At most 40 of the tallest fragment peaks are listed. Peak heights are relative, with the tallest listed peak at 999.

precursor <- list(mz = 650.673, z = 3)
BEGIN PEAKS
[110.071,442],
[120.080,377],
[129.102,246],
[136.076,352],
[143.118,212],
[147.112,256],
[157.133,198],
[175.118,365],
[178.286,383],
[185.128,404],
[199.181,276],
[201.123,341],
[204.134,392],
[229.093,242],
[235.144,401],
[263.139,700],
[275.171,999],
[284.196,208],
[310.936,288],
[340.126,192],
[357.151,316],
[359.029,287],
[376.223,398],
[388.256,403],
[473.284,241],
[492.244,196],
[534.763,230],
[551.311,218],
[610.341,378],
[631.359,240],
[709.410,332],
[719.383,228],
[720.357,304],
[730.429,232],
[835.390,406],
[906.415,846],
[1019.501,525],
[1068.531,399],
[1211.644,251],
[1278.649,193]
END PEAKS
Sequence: ILSEASAPIPHDGNLYPR (toss-up)
What each peak is: 175.118: y1, 719.383: y6, 534.763: y9++, 1278.649: y11, 199.181: a2, 110.071: H immonium, 136.076: Y immonium

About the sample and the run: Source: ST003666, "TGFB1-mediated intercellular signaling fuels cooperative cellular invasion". Taxon: Homo sapiens. Conditions of this sample: material: conditioned medium; strain: follower subpopulation. Protein digestion was performed with trypsin. Peptides were fragmented with HCD and the spectra were recorded on Thermo Orbitrap Fusion Lumos Tribrid.